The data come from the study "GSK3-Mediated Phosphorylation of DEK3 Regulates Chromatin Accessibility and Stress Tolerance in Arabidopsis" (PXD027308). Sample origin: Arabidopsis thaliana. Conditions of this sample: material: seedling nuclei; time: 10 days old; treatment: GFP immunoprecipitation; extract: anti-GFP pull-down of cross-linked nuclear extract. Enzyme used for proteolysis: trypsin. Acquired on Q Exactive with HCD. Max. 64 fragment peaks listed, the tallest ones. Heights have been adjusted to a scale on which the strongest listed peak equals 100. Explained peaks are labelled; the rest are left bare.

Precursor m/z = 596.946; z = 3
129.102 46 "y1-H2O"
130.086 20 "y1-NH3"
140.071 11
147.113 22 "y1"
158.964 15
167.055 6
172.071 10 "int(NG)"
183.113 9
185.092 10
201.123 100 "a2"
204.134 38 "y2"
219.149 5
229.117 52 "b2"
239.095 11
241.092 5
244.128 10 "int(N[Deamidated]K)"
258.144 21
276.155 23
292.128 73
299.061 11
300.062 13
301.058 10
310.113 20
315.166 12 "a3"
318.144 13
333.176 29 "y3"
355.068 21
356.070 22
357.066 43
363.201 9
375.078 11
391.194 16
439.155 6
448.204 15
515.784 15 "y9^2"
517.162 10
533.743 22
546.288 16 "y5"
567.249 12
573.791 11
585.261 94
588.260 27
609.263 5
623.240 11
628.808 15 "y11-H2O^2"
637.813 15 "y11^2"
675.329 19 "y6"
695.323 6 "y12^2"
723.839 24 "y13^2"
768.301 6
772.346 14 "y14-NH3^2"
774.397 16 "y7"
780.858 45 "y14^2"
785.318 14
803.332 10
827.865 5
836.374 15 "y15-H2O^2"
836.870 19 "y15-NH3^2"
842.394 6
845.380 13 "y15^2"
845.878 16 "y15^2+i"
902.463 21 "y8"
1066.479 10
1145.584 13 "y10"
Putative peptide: VENGDEN[Deamidated]KQVENVEGK
Probability: 98%
PTMs: deamidation on N7 | Chemical formula: C72H117N21O32 | Backbone bonds with an ion: 14 of 15 | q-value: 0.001 | Observed mass: 1787.816 Da | Residues whose order the peaks leave open: N12-V13